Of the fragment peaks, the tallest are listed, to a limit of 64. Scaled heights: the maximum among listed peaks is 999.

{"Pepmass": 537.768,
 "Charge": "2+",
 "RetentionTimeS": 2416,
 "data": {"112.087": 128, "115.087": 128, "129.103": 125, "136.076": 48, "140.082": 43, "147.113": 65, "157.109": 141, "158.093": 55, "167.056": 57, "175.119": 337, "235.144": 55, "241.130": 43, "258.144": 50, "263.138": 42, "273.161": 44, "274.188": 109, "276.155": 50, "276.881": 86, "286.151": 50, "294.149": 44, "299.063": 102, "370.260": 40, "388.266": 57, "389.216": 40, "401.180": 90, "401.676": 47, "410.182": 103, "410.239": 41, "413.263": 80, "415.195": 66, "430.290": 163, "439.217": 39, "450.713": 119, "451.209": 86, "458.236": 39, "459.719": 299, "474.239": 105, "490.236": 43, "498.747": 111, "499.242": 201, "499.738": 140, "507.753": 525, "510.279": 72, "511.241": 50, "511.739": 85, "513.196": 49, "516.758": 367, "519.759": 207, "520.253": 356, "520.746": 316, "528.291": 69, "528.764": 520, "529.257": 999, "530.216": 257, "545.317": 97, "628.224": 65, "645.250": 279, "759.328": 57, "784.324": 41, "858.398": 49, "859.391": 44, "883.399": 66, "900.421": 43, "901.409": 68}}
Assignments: 175.119 (y1 +R), 274.188 (y2 +V), 430.290 (y3 +R), 545.317 (y4 +D), 273.161 (y4++), 459.719 (y7++ +EED), 286.151 (b2 +RE), 415.195 (b3 +E), 530.216 (b4 +D), 645.250 (b5 +D), 401.180 (b6++ +R), 900.421 (b7 +V), 450.713 (b7++), 157.109 (y1-H2O), 158.093 (y1-NH3), 413.263 (y3-NH3), 528.291 (y4-NH3), 901.409 (y7-NH3), 451.209 (y7-NH3++), 513.196 (b4-NH3), 628.224 (b5-NH3), 784.324 (b6-NH3), 883.399 (b7-NH3), 528.764 (precursor-H2O++), 529.257 (precursor-NH3++), 112.087 (imm. R-NH3)
Top hit: REEDDRVR [confident, 99%]
Mods: none
Matched intensity: 51%
Bond coverage: 7 of 7
Residues whose order the peaks leave open: none

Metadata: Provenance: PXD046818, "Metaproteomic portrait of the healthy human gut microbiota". Fecal samples from existing datasets; LC-MS/MS data-dependent label-free acquisition on Orbitrap instruments, no subcellular or offline peptide fractionation; preparation per original studies. Sample details: organism: human gut metagenome; material: feces; clinical group: healthy. The sample was digested using trypsin. Run on orbitrap, fragmented with HCD.